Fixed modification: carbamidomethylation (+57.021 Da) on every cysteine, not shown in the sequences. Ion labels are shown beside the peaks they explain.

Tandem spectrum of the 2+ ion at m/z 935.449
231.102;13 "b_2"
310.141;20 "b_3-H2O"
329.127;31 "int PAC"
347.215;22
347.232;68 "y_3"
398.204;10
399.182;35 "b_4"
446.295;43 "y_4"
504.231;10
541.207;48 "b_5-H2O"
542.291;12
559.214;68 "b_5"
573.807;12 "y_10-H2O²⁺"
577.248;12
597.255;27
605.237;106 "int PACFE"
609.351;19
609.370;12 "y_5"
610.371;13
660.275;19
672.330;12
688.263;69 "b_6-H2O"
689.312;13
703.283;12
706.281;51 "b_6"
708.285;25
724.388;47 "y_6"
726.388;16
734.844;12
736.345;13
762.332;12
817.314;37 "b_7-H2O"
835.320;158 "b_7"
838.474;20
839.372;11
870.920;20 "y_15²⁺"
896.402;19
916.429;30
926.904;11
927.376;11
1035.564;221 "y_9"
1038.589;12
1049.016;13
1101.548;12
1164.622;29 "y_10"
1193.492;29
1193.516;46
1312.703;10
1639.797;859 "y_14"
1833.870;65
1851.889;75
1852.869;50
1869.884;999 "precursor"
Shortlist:
* ETPACFEPTIDYVVTK 0.99
Modifications: only the fixed ones | Calculated monoisotopic mass: 1868.8866 Da | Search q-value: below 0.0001 | Protein match: Carbamoyl phosphate synthase large chain (carB, B2URJ1) | Position in protein: 343-358 | Organism: Akkermansia muciniphila | Precursor neutral mass: 1868.883 Da | Residues whose order the peaks leave open: P3-A4, P8-I10, V14-K16

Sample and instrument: Organism(s): Akkermansia muciniphila ATCC BAA-835. Sample details: strain: ATCC BAA-835; treatment: monoculture; medium: BHI base medium; material: cell pellet; time: 24 h. Protein digestion was performed with trypsin. Data acquired on timsTOF Pro.